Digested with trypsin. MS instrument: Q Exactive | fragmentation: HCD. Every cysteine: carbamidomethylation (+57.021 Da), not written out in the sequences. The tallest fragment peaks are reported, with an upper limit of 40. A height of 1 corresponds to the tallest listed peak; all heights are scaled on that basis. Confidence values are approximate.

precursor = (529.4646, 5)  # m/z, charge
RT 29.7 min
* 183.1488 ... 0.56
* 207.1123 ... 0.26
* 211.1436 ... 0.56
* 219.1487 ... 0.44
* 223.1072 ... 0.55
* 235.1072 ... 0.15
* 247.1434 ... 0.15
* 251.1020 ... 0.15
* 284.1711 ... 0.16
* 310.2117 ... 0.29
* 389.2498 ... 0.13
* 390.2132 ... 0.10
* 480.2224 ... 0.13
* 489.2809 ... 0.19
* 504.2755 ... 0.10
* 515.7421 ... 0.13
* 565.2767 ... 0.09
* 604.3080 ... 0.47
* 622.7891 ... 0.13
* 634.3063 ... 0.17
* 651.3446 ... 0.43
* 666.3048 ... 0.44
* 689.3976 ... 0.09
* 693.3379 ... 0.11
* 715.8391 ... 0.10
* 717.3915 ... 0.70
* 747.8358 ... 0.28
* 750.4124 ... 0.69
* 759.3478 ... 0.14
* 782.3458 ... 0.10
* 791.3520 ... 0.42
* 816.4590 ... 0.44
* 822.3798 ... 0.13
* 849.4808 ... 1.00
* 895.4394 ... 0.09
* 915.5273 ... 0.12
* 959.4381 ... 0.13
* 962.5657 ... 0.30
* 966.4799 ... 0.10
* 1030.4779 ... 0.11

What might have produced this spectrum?
KFNVDLVVFSYSDVAHEYVM[+15.9949]HK (confident)

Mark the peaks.
207.1123 internal FS-CO, 219.1487 internal VF-CO, 223.1072 internal SY-CO, 235.1072 internal FS, 247.1434 internal VF, 251.1020 internal SY, 284.1711 y2, 390.2132 b3, 480.2224 y7^2, 489.2809 b4, 515.7421 y8^2, 565.2767 y9^2, 604.3080 b5, 622.7891 y10^2, 634.3063 y11-CH4SO^2, 666.3048 y11^2, 689.3976 a6, 693.3379 y5, 715.8391 y12-CH4SO^2, 717.3915 b6, 747.8358 y12^2, 759.3478 y13-CH4SO^2, 782.3458 y13-H2O^2, 791.3520 y13^2, 816.4590 b7, 822.3798 y6, 895.4394 y7-CH4SO, 915.5273 b8, 959.4381 y7, 966.4799 y8-CH4SO, 1030.4779 y8

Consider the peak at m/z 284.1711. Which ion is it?
The identity of the m/z 284.1711 peak is y2: the last 2 residues (HK), charge 1+.

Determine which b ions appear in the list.
b3, b4, b5, b6, b7 and b8.